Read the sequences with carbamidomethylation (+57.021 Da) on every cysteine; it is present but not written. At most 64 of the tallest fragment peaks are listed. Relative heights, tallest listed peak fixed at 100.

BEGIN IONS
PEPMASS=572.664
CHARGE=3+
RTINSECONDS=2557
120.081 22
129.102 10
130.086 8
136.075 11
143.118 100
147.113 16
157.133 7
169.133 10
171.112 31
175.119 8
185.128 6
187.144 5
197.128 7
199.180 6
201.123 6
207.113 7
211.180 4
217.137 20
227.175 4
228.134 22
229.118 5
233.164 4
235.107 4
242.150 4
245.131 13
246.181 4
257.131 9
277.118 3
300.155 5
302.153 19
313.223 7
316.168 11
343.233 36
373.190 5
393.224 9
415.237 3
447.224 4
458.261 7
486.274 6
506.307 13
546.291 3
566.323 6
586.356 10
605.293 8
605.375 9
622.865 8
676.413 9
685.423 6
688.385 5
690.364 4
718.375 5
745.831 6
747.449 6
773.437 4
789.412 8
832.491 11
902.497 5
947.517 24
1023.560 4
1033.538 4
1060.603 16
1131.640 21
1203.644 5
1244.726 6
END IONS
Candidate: GIGLMLAIDFVKDPVK
Reliability: 99%
Modifications: none
Elemental formula: C80H134N18O21S
Monoisotopic mass: 1714.9692 Da
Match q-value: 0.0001
Protein: 4-aminobutyrate aminotransferase (COPRO5265_1072, B5Y9D6)
Residues: 366-381
Order not fixed by the main ion series: G1-I2
Ion assignments: {"y1 +K": 147.11, "y2 +V": 246.18, "y3 +P": 343.23, "y4 +D": 458.26, "y5 +K": 586.36, "y6 +V": 685.42, "y7 +F": 832.49, "y8 +D": 947.52, "y9 +I": 1060.60, "y10 +A": 1131.64, "y10^2+": 566.32, "y11 +L": 1244.73, "y11^2+": 622.87, "y12^2+ +M": 688.39, "y14^2+ +GL": 773.44, "b2 +GI": 171.11, "b3 +G": 228.13, "y1-18": 129.10, "y1-17": 130.09, "a2": 143.12, "int(LA-28)": 157.13, "int(PV-28)": 169.13, "int(LA)": 185.13, "int(PV)": 197.13, "int(ID-28)": 201.12, "int(LM-28)": 217.14, "int(ID)": 229.12, "int(LM)": 245.13, "int(AID)": 300.16, "int(GLM)": 302.15, "int(MLA)": 316.17, "int(IGLM)": 415.24, "int(AIDF)": 447.22, "imm. F": 120.08}

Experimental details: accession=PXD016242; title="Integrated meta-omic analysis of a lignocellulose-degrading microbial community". Experimental condition: organism: SEM1b microbial consortium (Ruminiclostridium thermocellum, Coprothermobacter proteolyticus, Methanothermobacter thermautotrophicus and others); material: cells from culture; medium: spruce cellulose medium; time: 18 h. Cleavage enzyme: trypsin. The spectra come from Q Exactive, and fragmentation was by HCD.